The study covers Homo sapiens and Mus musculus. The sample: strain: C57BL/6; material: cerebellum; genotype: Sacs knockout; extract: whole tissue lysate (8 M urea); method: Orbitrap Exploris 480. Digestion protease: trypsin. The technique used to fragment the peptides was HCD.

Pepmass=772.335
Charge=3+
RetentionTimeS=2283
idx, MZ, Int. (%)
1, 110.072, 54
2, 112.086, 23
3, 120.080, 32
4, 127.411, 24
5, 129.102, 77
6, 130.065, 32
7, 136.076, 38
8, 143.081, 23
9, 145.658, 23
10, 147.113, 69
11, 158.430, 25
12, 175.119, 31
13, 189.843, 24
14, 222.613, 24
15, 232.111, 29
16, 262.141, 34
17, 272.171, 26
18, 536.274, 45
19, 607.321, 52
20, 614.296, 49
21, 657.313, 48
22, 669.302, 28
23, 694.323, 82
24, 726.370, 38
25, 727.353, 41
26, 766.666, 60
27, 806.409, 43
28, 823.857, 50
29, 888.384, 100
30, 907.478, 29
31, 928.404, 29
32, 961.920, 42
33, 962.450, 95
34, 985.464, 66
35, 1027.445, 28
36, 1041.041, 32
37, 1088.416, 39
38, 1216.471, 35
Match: RFLNNSTEHQC[+57.0215]MQEFMDK
Probability: 90%
PTMs: carbamidomethylation on C11
Molecular formula: C96H147N29O32S3
Calculated monoisotopic mass: 2313.9929 Da
Bond coverage: 8 of 17
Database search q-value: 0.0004
Protein: Histamine N-methyltransferase (Hnmt, Q91VF2)
Observed mass: 2313.983 Da
Fragment ions: 147.113: y1+; 262.141: y2+; 669.302: y5+; 928.404: y7+; 1088.416: y8+; 1216.471: y9+; 614.296: b10++; 694.323: b11++; 823.857: b13++; 888.384: b14++; 961.920: b15++; 1027.445: b16++; 129.102: y1-H2O+; 766.666: parent-NH3+++; 110.072: immonium H; 112.086: immonium R-NH3; 120.080: immonium F